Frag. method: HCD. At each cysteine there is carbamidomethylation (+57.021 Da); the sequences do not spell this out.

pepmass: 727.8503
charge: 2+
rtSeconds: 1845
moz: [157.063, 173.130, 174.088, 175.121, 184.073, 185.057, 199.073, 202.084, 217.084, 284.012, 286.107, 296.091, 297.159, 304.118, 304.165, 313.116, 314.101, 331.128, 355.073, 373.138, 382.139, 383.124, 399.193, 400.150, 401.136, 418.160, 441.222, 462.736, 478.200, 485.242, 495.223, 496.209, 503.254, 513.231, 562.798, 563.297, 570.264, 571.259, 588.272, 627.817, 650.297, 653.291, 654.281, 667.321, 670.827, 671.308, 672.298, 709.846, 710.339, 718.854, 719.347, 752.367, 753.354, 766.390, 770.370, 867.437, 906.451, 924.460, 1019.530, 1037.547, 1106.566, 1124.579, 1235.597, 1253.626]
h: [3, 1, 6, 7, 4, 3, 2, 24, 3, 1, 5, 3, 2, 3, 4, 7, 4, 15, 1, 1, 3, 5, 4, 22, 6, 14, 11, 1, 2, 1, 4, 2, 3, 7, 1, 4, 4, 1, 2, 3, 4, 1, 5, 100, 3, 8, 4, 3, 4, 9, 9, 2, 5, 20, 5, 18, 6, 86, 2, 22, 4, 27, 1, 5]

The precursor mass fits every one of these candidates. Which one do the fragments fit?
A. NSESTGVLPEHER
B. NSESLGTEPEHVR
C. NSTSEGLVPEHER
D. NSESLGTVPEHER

D, namely NSESLGTVPEHER. Count the b and y ions that match: 13 for A, 14 for B, 9 for C and 18 for D.

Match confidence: near certain, 99%
Assigned peaks:
174.088: a_2
175.121: y_1
184.073: b_2-H2O
185.057: b_2-NH3
199.073: internal SE-H2O
202.084: b_2
217.084: internal SE
286.107: internal SES-H2O
304.118: internal SES
304.165: y_2
313.116: b_3-H2O
314.101: b_3-NH3
331.128: b_3
400.150: b_4-H2O
401.136: b_4-NH3
418.160: b_4
441.222: y_3
462.736: y_8 2+
513.231: b_5-H2O
562.798: y_10 2+
570.264: y_4
588.272: b_6
650.297: y_5-NH3
667.321: y_5
670.827: y_12 2+
671.308: b_7-H2O
672.298: b_7-NH3
718.854: precursor-H2O 2+
719.347: precursor-NH3 2+
766.390: y_6
770.370: b_8-H2O
867.437: y_7
906.451: y_8-H2O
924.460: y_8
1019.530: y_9-H2O
1037.547: y_9
1106.566: y_10-H2O
1124.579: y_10
1235.597: y_11-H2O
1253.626: y_11